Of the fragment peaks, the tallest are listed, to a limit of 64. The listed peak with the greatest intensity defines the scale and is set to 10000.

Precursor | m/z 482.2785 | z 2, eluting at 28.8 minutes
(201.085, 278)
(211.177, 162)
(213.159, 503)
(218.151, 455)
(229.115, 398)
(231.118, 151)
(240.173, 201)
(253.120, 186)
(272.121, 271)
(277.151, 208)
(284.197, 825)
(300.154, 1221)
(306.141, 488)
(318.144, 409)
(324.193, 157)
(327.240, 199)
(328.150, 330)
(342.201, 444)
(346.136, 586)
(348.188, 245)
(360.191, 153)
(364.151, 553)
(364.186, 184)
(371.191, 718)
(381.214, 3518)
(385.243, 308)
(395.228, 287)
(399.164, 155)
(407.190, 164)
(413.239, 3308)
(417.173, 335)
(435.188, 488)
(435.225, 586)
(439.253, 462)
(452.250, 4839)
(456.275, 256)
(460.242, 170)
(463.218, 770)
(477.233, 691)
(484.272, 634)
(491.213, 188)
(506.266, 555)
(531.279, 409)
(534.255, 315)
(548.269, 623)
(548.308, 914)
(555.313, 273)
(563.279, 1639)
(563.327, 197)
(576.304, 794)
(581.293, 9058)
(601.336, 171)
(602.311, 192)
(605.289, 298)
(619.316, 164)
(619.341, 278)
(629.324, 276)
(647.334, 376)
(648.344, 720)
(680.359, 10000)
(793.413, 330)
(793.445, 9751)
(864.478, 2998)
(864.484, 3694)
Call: VALVEAYAK
Posterior probability: 99%
Modified residues: none; Molecular formula: C45H74N10O13; Precursor mass error: -1.3 ppm; Explained intensity: 74%; Cleavages seen: 7 of 8; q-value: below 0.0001; Species: Caulobacter vibrioides
Marked peaks: 218.15 [y2]; 381.21 [y3]; 452.25 [y4]; 581.29 [y5]; 680.36 [y6]; 793.45 [y7]; 864.48 [y8]; 284.20 [b3]; 364.19 [y3-NH3]; 435.23 [y4-NH3]; 563.28 [y5-H2O]; 201.09 [int EA]; 213.16 [int LV]; 300.15 [int VEA]; 324.19 [int LVE-H2O]; 342.20 [int LVE]; 364.15 [int EAY]; 413.24 [int ALVE]; 435.19 [int EAYA]; 463.22 [int VEAY]

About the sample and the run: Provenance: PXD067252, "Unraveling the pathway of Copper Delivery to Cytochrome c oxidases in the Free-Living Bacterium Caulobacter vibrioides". The biological source of the sample is Caulobacter vibrioides NA1000. Protein digestion was performed with trypsin. Measurements were performed with timsTOF Pro as the instrument.